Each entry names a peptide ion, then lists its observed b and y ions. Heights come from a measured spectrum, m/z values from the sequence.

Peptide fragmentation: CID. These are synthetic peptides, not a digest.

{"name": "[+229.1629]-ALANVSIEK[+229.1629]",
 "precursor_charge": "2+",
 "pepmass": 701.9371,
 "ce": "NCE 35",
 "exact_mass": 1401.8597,
 "peakList": {"1102.667": [509, "y8"], "1027.599": [440, "b8"], "989.583": [669, "y7"], "918.546": [609, "y6"], "898.556": [160, "b7"], "804.503": [420, "y5"], "785.472": [300, "b6"], "705.434": [90, "y4"], "618.402": [290, "y3"], "599.371": [999, "b4"], "505.318": [569, "y2"], "485.328": [470, "b3"], "414.291": [569, "b2"], "376.276": [599, "y1"], "301.207": [490, "b1"]}}

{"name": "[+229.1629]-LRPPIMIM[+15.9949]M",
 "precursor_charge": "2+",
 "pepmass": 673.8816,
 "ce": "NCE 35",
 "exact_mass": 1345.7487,
 "peakList": {"1197.705": [10, "b8"], "1050.670": [170, "b7"], "1004.509": [50, "y8"], "937.585": [140, "b6"], "848.408": [140, "y7"], "806.545": [70, "b5"], "654.302": [20, "y5"], "599.356": [999, "b8²⁺"], "596.408": [40, "b3"], "541.218": [40, "y4"], "525.838": [280, "b7²⁺"], "502.758": [10, "y8²⁺"], "499.355": [160, "b2"], "469.296": [120, "b6²⁺"], "410.178": [40, "y3"], "403.776": [40, "b5²⁺"], "343.254": [60, "b1"], "297.094": [60, "y2"]}}

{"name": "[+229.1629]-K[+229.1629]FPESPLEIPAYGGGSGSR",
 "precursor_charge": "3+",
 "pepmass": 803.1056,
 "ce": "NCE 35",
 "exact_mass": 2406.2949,
 "peakList": {"1673.813": [10, "y17"], "1499.887": [50, "b9"], "1447.718": [30, "y15"], "1386.803": [30, "b8"], "1360.686": [40, "y14"], "1263.633": [10, "y13"], "1150.549": [40, "y12"], "1117.099": [10, "b18²⁺"], "1047.624": [40, "b5"], "1021.506": [70, "y11"], "960.592": [20, "b4"], "916.024": [20, "b12²⁺"], "910.944": [30, "y18²⁺"], "908.422": [689, "y10"], "834.492": [20, "b11²⁺"], "811.369": [40, "y9"], "750.447": [410, "b9²⁺"], "740.332": [70, "y8"], "734.497": [30, "b2"], "693.905": [999, "b8²⁺"], "680.846": [10, "y14²⁺"], "629.384": [110, "b7²⁺"], "587.428": [30, "b1"], "577.269": [70, "y7"], "572.842": [20, "b6²⁺"], "524.316": [90, "b5²⁺"], "520.247": [20, "y6"], "480.800": [140, "b4²⁺"], "454.715": [60, "y10²⁺"], "367.752": [20, "b2²⁺"]}}

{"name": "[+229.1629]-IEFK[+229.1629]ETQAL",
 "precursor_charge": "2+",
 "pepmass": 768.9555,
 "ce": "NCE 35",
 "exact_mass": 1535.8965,
 "peakList": {"1206.714": [30, "b6"], "1194.657": [170, "y8"], "1105.666": [50, "b5"], "1065.614": [190, "y7"], "976.623": [20, "b4"], "918.546": [60, "y6"], "703.408": [999, "b8²⁺"], "667.890": [729, "b7²⁺"], "619.365": [50, "b3"], "603.860": [230, "b6²⁺"], "553.337": [250, "b5²⁺"], "488.815": [90, "b4²⁺"], "472.297": [170, "b2"], "459.777": [10, "y6²⁺"], "343.254": [70, "b1"]}}

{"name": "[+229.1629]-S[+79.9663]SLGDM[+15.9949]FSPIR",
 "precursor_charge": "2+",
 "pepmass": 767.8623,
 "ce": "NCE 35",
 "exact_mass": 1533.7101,
 "peakList": {"1360.606": [280, "b10"], "1247.522": [30, "b9"], "1150.469": [140, "b8"], "1138.556": [999, "y10"], "1063.437": [320, "b7"], "1051.524": [450, "y9"], "938.440": [759, "y8"], "916.368": [120, "b6"], "881.419": [160, "y7"], "769.333": [140, "b5"], "654.306": [310, "b4"], "619.356": [280, "y5"], "597.285": [460, "b3"], "569.782": [160, "y10²⁺"], "526.266": [60, "y9²⁺"], "484.201": [60, "b2"], "472.288": [719, "y4"], "469.724": [50, "y8²⁺"], "397.169": [529, "b1"], "385.256": [649, "y3"]}}

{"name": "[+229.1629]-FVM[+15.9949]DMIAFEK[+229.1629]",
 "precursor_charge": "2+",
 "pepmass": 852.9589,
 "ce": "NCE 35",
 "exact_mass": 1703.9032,
 "peakList": {"1329.642": [220, "b9"], "1328.679": [110, "y9"], "1229.611": [110, "y8"], "1200.599": [90, "b8"], "1082.575": [190, "y7"], "1053.531": [170, "b7"], "982.494": [210, "b6"], "967.548": [999, "y6"], "869.410": [120, "b5"], "836.508": [200, "y5"], "738.369": [509, "b4"], "723.424": [579, "y4"], "652.387": [300, "y3"], "623.342": [60, "b3"], "505.318": [180, "y2"], "476.307": [250, "b2"], "377.239": [320, "b1"], "376.276": [330, "y1"]}}

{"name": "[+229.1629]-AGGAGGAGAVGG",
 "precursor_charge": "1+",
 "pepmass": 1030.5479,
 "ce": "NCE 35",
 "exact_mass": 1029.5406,
 "peakList": {"955.516": [270, "b11"], "898.494": [999, "b10"], "799.426": [929, "b9"], "730.348": [30, "y11"], "728.389": [320, "b8"], "671.367": [250, "b7"], "600.330": [210, "b6"], "543.309": [100, "b5"], "486.287": [110, "b4"], "415.250": [60, "b3"], "358.229": [30, "b2"], "301.207": [10, "b1"]}}

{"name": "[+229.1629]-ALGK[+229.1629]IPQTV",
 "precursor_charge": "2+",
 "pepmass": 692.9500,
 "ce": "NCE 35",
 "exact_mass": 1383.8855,
 "peakList": {"1084.693": [160, "y8"], "971.609": [240, "y7"], "941.655": [779, "b5"], "914.587": [90, "y6"], "828.571": [330, "b4"], "634.411": [919, "b8²⁺"], "583.887": [989, "b7²⁺"], "557.329": [50, "y5"], "542.850": [30, "y8²⁺"], "519.857": [70, "b6²⁺"], "471.313": [999, "b3"], "457.797": [350, "y6²⁺"], "444.245": [250, "y4"], "414.291": [480, "b2"], "301.207": [230, "b1"]}}

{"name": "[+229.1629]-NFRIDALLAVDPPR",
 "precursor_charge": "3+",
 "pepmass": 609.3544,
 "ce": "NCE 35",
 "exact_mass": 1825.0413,
 "peakList": {"729.419": [999, "b11²⁺"], "671.906": [10, "b10²⁺"], "622.372": [30, "b9²⁺"], "586.853": [30, "b8²⁺"], "438.250": [40, "b5²⁺"], "369.224": [220, "y3"]}}

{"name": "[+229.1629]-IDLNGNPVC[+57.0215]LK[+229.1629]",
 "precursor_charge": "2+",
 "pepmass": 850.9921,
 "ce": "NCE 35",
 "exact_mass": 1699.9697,
 "peakList": {"1358.730": [160, "y10"], "1325.708": [170, "b10"], "1243.703": [420, "y9"], "1212.624": [120, "b9"], "1130.619": [310, "y8"], "1052.594": [160, "b8"], "1016.576": [639, "y7"], "959.555": [190, "y6"], "953.525": [120, "b7"], "856.473": [170, "b6"], "845.512": [230, "y5"], "748.459": [70, "y4"], "742.430": [140, "b5"], "685.408": [390, "b4"], "679.869": [30, "y10²⁺"], "649.390": [400, "y3"], "622.355": [30, "y9²⁺"], "571.365": [360, "b3"], "508.792": [80, "y7²⁺"], "489.360": [280, "y2"], "480.281": [10, "y6²⁺"], "458.281": [999, "b2"], "376.276": [579, "y1"], "343.254": [340, "b1"]}}

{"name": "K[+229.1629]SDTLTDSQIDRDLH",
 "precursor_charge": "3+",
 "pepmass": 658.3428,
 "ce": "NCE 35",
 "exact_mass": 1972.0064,
 "peakList": {"1433.732": [10, "b11"], "1199.565": [20, "y10"], "1098.517": [20, "y9"], "990.531": [90, "b7"], "983.490": [20, "y8"], "909.476": [919, "b14²⁺"], "896.458": [40, "y7"], "875.504": [20, "b6"], "852.934": [999, "b13²⁺"], "795.420": [50, "b12²⁺"], "774.456": [60, "b5"], "768.400": [50, "y6"], "717.370": [20, "b11²⁺"], "707.352": [60, "y12²⁺"], "661.372": [10, "b4"], "603.314": [20, "b9²⁺"], "600.286": [50, "y10²⁺"], "560.324": [90, "b3"], "549.762": [10, "y9²⁺"], "540.289": [50, "y4"], "539.285": [20, "b8²⁺"], "495.769": [40, "b7²⁺"], "492.249": [70, "y8²⁺"], "445.297": [10, "b2"], "438.255": [20, "b6²⁺"], "270.648": [10, "y4²⁺"], "269.161": [90, "y2"]}}

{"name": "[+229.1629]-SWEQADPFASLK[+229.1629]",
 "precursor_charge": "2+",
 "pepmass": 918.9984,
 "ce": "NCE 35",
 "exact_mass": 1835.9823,
 "peakList": {"1520.795": [10, "y11"], "1461.721": [40, "b11"], "1348.637": [20, "b10"], "1334.715": [20, "y10"], "1261.605": [30, "b9"], "1205.673": [40, "y9"], "1190.568": [30, "b8"], "1077.614": [50, "y8"], "1043.500": [10, "b7"], "1006.577": [60, "y7"], "946.447": [729, "b6"], "891.550": [999, "y6"], "831.420": [80, "b5"], "794.497": [20, "y5"], "760.901": [50, "y11²⁺"], "760.383": [100, "b4"], "647.429": [40, "y4"], "632.324": [100, "b3"], "576.392": [80, "y3"], "503.792": [10, "y7²⁺"], "503.282": [30, "b2"], "489.360": [40, "y2"], "376.276": [140, "y1"], "317.202": [20, "b1"]}}